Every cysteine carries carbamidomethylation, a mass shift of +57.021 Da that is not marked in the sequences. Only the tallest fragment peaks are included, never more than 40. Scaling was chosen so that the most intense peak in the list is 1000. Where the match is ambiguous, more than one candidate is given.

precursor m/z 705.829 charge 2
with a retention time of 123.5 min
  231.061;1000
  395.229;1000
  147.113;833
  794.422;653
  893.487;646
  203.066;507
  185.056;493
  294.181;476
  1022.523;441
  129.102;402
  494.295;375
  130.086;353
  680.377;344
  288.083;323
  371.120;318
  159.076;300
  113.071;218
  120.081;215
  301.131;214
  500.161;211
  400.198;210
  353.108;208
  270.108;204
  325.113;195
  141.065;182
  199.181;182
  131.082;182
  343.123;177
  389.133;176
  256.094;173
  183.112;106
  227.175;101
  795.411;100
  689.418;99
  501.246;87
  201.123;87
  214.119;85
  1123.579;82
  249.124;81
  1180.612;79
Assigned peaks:
y1 +K	147.113
y2 +F	294.181
y3 +T	395.229
y4 +V	494.295
y5 +W	680.377
y6 +N	794.422
y7 +V	893.487
y8 +E	1022.523
y9 +T	1123.579
b2 +DD	231.061
b3 +G	288.083
b4 +T	389.133
y1-H2O	129.102
y1-NH3	130.086
b4-H2O	371.120
b5-H2O	500.161
a2	203.066
int. GT-CO	131.082
int. GT-H2O	141.065
int. GT	159.076
int. VT-H2O	183.112
int. VT	201.123
int. VN	214.119
int. TF	249.124
int. NW	301.131
int. VNW	400.198
int. NWVT	501.246
imm. F	120.081
Likeliest peptide: DDGTEVNWVTFK, near certain, 99%
Modifications: none
Chemical formula: C63H91N15O22
Intensity explained: 82%
Source protein: Coactosin-like protein (COTL1, A0A674HIF9)
Position in protein: 308-319
Taxon: Taeniopygia guttata
Neutral mass: 1409.643 Da
Order taken from the database: none

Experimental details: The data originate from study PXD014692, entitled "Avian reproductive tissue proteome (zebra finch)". The sample is from Taeniopygia guttata. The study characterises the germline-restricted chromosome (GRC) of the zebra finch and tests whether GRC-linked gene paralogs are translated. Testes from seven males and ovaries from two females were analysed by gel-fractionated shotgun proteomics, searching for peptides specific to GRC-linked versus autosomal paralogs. Recorded for this sample: run type: fraction series; extract: RIPA buffer protein extract, SDS-PAGE in-gel tryptic digest. Enzymatic digestion was performed using trypsin. Instrument: Q Exactive, HCD.